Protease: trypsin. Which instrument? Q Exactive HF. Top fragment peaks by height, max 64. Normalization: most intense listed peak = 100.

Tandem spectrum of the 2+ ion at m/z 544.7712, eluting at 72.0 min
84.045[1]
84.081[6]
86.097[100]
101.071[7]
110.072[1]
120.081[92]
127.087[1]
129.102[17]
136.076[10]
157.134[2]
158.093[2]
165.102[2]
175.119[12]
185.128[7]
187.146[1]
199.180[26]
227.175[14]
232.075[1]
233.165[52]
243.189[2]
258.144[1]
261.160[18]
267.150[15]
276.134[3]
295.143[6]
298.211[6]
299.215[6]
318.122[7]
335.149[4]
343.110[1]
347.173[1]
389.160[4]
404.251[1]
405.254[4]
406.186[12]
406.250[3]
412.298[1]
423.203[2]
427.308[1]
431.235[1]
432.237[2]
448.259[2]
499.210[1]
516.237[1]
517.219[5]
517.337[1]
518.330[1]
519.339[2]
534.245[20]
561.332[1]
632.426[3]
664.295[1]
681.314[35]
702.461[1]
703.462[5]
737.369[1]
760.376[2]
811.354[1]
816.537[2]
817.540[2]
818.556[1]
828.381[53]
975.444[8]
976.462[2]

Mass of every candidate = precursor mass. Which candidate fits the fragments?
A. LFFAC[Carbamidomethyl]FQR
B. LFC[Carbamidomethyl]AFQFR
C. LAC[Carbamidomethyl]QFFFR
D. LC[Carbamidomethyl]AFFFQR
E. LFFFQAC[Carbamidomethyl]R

E. Matches (b and y ions) = 5 for A, 4 for B, 3 for C, 2 for D and 8 for E.

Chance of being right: 99%
Peak labels: 175.119 [y1]; 335.149 [y2]; 406.186 [y3]; 534.245 [y4]; 681.314 [y5]; 828.381 [y6]; 975.444 [y7]; 261.160 [b2]; 158.093 [y1-NH3]; 318.122 [y2-NH3]; 389.160 [y3-NH3]; 516.237 [y4-H2O]; 517.219 [y4-NH3]; 811.354 [y6-NH3]; 737.369 [b6-NH3]; 233.165 [a2]; 232.075 [internal AC[Carbamidomethyl]]; 267.150 [internal FF-CO]; 276.134 [internal FQ]; 295.143 [internal FF]; 347.173 [internal FQA]; 423.203 [internal FFQ]; 84.045 [imm. Q-NH3]; 86.097 [imm. L/I]; 101.071 [imm. Q]; 120.081 [imm. F]